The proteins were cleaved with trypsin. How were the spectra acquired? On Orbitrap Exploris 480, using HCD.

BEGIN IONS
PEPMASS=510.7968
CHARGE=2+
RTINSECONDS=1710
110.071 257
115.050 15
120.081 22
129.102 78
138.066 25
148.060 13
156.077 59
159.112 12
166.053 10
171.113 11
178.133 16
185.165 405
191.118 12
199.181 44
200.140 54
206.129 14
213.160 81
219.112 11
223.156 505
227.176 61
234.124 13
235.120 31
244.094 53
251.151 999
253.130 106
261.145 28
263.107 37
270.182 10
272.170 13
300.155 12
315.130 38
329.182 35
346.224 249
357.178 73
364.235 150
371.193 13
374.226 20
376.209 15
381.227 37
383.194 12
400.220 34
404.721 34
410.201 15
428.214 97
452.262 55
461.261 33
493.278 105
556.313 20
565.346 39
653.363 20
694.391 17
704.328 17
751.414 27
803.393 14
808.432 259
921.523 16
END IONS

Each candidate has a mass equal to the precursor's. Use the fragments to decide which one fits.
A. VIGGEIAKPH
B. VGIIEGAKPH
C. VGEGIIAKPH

VIGGEIAKPH, candidate A.

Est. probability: 99%
Peak identities: 110.071 is immonium H, 138.066 is y1-H2O, 156.077 is y1, 185.165 is a2, 213.160 is b2, 235.120 is y2-H2O, 244.094 is int GGE, 253.130 is y2, 270.182 is b3, 300.155 is int GEI, 357.178 is int IGGE, 371.193 is int GEIA, 376.209 is y7 2+, 381.227 is y3, 404.721 is y8 2+, 452.262 is y4, 461.261 is y9 2+, 565.346 is y5, 694.391 is y6, 751.414 is y7, 808.432 is y8, 921.523 is y9